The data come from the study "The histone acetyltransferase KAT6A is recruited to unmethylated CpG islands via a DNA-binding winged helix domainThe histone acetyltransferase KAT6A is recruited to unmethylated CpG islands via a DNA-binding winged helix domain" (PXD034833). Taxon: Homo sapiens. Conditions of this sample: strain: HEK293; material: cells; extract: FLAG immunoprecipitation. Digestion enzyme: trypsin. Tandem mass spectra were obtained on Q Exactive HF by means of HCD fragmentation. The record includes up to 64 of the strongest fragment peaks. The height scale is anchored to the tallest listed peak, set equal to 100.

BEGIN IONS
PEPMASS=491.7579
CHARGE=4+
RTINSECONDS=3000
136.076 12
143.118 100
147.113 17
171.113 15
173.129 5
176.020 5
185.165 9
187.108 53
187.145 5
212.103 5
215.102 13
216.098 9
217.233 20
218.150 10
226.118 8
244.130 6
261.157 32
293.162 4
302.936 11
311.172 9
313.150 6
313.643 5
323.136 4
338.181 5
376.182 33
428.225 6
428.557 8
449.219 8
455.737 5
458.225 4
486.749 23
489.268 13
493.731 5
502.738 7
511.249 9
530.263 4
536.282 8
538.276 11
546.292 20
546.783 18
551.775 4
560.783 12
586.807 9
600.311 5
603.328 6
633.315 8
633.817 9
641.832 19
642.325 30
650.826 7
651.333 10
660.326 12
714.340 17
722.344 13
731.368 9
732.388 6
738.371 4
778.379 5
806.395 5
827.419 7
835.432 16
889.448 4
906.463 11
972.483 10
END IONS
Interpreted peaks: 147.113 is y1, 261.157 is y2, 376.182 is y3, 489.268 is y4, 546.292 is y5, 660.326 is y6, 731.368 is y7, 215.102 is b2, 458.225 is b4, 806.395 is b7, 511.249 is b9++, 560.783 is b10++, 738.371 is b14++, 244.130 is y2-NH3, 642.325 is y6-H2O, 714.340 is y7-NH3, 827.419 is y8-NH3, 502.738 is b9-NH3++, 551.775 is b10-H2O++, 187.108 is a2, 143.118 is int GL-CO, 171.113 is int GL, 216.098 is int SQ, 136.076 is Y immonium
Sequence: DVKDGKYSQVLANGLDNK
Est. probability: 99%
Modified residues: none; Elemental formula: C84H138N24O30; Calculated mass: 1963.0011 Da; Share of listed intensity explained: 56%; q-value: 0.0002; Organism: Homo sapiens; Observed mass: 1963.002 Da; Residues whose order the peaks leave open: D1-V2, K3-D4, G5-Y7, S8-Q9